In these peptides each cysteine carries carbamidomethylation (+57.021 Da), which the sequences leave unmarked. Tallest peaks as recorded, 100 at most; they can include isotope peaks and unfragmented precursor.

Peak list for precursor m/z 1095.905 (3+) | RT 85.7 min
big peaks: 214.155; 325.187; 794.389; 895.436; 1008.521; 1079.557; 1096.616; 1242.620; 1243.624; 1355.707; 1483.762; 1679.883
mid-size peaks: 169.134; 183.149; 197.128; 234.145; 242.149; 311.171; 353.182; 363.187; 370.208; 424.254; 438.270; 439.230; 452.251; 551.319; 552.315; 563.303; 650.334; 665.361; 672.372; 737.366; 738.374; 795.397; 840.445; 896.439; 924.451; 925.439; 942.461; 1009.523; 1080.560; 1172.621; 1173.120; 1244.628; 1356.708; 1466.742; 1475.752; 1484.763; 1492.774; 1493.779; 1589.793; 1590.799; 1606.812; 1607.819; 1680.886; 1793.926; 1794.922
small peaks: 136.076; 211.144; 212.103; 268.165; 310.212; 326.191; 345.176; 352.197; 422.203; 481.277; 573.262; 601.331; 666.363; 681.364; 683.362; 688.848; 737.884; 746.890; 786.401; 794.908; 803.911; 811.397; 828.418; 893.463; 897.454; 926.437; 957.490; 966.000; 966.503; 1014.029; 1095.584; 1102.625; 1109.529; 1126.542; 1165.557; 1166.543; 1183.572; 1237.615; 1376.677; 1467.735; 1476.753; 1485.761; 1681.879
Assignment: QLQSK(gg)ENPSGPIVNPVQIYALTGSSSLESK [secure, 99%]
Modified residues: a diglycine remnant of ubiquitin on K5; Molecular formula: C142H233N39O50; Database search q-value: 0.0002; Source protein: Two-component sensor molecule (A0A0F7SLG5); Position in protein: 1071-1100; Taxon: Phaffia rhodozyma; Residues whose order the peaks leave open: Q1-L2, S4-E6, P8-S9, P11-V13, P15-V16, S26-L27, S29-K30
Marked peaks: imm. Y (136.076), internal PV-CO (169.134), internal PI-CO (183.149), internal PV (197.128), internal PI (211.144), internal NP (212.103), a2 (214.155), y2 (234.145), b2 (242.149), internal GPI (268.165), internal PIV (310.212), internal VNP (311.171), internal PVQ (325.187), internal PVQ isotope (326.191), y3-H2O (345.176), b3-H2O (352.197), b3-NH3 (353.182), y3 (363.187), b3 (370.208), internal PIVN (424.254), internal PVQI (438.270), b4-H2O (439.230), internal PSGPI (452.251), internal PSGPIV (551.319), y5 (563.303), internal SK(gg)EN (573.262), internal PVQIY (601.331), y6 (650.334), internal PVQIYA (672.372), b5-H2O (681.364), b12-NH3 2+ (688.848), y7 (737.366), b13-H2O 2+ (737.884), y7 isotope (738.374), b13 2+ (746.890), y8 (794.389), b14-H2O 2+ (794.908), y8 isotope (795.397), b14 2+ (803.911), b6-NH3 (811.397), b6 (828.418), y16 2+ (840.445), b16-NH3 2+ (893.463), y9 (895.436), y9 isotope (896.439), b7-H2O (924.451), b7-NH3 (925.439), b7-NH3 isotope (926.437), b7 (942.461), b17-NH3 2+ (957.490), b17 2+ (966.000), b17 2+ isotope (966.503), y10 (1008.521), y10 isotope (1009.523), b18-NH3 2+ (1014.029), y11 (1079.557), y11 isotope (1080.560), b9-NH3 (1109.529), b9 (1126.542), b10-H2O (1165.557), b10-NH3 (1166.543), y23 2+ (1172.621), y23 2+ isotope (1173.120), b10 (1183.572), y12 (1242.620), y12 isotope (1243.624), y12 2nd isotope (1244.628), y13 (1355.707), y13 isotope (1356.708), b12-NH3 (1376.677), y14-NH3 (1466.742), y14-NH3 isotope (1467.735), b13-NH3 (1475.752), b13-NH3 isotope (1476.753), y14 (1483.762), y14 isotope (1484.763), y14 2nd isotope (1485.761), b13 (1492.774), b13 isotope (1493.779), b14-NH3 (1589.793), b14-NH3 isotope (1590.799), b14 (1606.812), b14 isotope (1607.819), y16 (1679.883), y16 isotope (1680.886), y16 2nd isotope (1681.879), y17 (1793.926), y17 isotope (1794.922)

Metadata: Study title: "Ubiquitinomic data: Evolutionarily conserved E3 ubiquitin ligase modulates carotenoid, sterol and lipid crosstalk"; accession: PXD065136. The analysed material came from Phaffia rhodozyma. Recorded for this sample: strain: CBS 6938; genotype: wild type; material: cells; time: 12 h culture; extract: K-ε-GG ubiquitin remnant peptide enrichment. The proteins had been digested by trypsin. Recorded with HCD fragmentation (instrument: Q Exactive HF-X).